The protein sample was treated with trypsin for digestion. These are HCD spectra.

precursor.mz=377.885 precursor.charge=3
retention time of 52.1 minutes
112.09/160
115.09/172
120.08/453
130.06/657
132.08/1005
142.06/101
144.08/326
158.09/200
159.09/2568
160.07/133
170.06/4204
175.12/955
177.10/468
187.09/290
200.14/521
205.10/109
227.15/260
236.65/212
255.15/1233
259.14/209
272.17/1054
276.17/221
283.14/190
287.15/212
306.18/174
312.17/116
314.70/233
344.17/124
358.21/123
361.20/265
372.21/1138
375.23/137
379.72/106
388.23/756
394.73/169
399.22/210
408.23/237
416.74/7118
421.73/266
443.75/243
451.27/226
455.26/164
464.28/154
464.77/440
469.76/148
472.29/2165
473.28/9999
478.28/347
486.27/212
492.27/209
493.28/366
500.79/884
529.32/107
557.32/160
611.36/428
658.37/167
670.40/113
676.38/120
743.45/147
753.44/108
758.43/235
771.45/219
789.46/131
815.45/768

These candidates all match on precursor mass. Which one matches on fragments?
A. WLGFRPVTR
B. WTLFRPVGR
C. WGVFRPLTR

Answer: A (WLGFRPVTR).

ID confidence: almost certain, 99%
Fragment annotation:
y_1	175.12
y_2	276.17
y_3	375.23
y_4	472.29
y_4++	236.65
y_5++	314.70
y_6++	388.23
y_7++	416.74
y_8++	473.28
y_1-NH3	158.09
y_2-NH3	259.14
y_3-NH3	358.21
y_4-NH3	455.26
y_5-NH3	611.36
y_5-NH3++	306.18
y_6-NH3	758.43
y_6-NH3++	379.72
y_7-NH3	815.45
y_7-NH3++	408.23
y_8-H2O++	464.28
y_8-NH3++	464.77
a_2	272.17
precursor-NH3+++	372.21
int(GF-CO)	177.10
int(GF)	205.10
int(GFR)	361.20
immonium R-NH3	112.09
immonium F	120.08
immonium W	159.09